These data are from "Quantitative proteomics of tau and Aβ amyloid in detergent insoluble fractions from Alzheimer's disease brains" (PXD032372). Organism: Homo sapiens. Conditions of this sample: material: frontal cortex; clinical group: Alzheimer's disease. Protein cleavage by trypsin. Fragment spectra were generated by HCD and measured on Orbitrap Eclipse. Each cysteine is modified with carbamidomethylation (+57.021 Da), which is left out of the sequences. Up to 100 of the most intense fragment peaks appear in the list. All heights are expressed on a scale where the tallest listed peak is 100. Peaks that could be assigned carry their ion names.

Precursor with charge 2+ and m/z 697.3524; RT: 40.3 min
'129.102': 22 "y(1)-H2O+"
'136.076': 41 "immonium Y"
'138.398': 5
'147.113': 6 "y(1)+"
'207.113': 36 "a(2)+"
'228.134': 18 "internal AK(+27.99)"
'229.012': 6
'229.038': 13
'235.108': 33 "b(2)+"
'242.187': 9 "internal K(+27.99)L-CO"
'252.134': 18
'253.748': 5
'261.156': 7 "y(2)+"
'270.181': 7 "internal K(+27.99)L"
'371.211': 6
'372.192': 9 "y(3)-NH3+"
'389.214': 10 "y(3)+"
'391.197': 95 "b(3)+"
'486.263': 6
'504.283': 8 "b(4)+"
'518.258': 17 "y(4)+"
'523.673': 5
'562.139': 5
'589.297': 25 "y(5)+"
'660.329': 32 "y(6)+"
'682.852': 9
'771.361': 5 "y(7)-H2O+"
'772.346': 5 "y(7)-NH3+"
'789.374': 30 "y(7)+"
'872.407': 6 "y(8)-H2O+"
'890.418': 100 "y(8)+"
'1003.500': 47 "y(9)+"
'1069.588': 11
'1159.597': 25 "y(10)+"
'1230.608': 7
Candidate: YAK(+27.99)LTEAAEQNK
Match confidence: very likely
PTMs: formylation on K3
Chemical formula: C60H96N16O22
Calculated mass: 1392.6885 Da
Mass error: +1.2 ppm
Matched intensity: 86%
Protein: Neurofilament medium polypeptide (NEFM, P07197)
Residues: 296-307
Taxon: Homo sapiens
Neutral mass: 1392.690 Da